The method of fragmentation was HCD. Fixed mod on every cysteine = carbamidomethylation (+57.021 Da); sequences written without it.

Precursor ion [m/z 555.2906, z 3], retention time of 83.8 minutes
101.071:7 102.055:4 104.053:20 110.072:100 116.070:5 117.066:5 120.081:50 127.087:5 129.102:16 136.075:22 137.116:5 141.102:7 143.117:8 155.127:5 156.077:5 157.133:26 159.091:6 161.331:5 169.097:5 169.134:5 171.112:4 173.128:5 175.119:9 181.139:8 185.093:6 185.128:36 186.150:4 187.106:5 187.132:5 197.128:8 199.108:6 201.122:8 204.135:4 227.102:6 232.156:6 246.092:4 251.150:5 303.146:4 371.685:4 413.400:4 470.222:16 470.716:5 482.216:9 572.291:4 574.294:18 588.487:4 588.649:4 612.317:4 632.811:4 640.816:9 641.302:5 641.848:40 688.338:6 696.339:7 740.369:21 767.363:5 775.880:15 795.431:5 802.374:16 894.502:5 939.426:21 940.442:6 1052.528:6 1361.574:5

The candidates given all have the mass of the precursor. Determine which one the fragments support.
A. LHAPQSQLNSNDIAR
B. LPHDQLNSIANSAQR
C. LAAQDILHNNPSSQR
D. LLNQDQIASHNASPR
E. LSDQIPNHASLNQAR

Answer C: LAAQDILHNNPSSQR. Ion matches (b and y): 3 for A, 2 for B, 11 for C, 2 for D and 3 for E.

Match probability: 99%
Peak identities: 175.119 -> y1, 574.294 -> y5, 688.338 -> y6, 802.374 -> y7, 939.426 -> y8, 470.222 -> y8(2+), 1052.528 -> y9, 640.816 -> y11(2+), 740.369 -> y13(2+), 775.880 -> y14(2+), 185.128 -> b2, 696.339 -> y12-17(2+), 767.363 -> y14-17(2+), 482.216 -> b5-17, 157.133 -> a2, 185.093 -> int(PS), 251.150 -> int(LH), 101.071 -> imm Q, 110.072 -> imm H